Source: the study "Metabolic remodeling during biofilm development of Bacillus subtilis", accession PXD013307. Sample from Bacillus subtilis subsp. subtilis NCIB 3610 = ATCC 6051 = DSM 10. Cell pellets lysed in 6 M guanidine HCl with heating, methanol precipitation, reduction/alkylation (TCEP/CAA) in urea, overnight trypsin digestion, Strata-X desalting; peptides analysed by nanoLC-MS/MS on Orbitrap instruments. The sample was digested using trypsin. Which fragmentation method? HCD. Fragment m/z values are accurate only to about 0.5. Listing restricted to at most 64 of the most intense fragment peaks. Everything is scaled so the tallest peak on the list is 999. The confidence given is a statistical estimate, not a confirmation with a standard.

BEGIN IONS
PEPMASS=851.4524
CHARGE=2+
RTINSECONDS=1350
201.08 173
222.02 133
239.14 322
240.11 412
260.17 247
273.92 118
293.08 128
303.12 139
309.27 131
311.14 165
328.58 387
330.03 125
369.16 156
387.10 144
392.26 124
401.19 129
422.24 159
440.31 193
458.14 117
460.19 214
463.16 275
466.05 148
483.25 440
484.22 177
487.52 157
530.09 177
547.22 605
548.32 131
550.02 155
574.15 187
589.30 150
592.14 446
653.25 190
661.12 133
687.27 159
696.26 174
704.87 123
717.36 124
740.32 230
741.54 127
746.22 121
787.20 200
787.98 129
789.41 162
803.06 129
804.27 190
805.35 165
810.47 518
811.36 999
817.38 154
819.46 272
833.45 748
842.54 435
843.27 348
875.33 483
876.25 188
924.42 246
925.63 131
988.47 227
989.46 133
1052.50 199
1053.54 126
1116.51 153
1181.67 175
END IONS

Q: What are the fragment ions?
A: y2 = 303.12, y4 = 547.22, y6 = 717.36, y7 = 804.27, y8 = 875.33, y9 = 988.47, y10 = 1116.51, b2-18 = 239.14, b2-17 = 240.11, b3-17 = 311.14, b6-18 = 696.26, parent-18^2 = 842.54, parent-17^2 = 843.27, y4 M+1 = 548.32, y8 M+1 = 876.25, y9 M+1 = 989.46

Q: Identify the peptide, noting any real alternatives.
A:
  QKAEEQIASGIPM[+15.9949]KR (0.99)

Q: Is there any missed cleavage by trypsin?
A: 2 found, after K2 and K14.

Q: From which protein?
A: NADPH-dependent reductase BacG (bacG, P39644), residues 208 to 222.

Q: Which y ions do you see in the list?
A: y2, y4, y6, y7, y8, y9 and y10.

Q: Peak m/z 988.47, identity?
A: The ion y9 gives the peak at m/z 988.47; it corresponds to the last 9 residues (IASGIPMKR), charge 1+.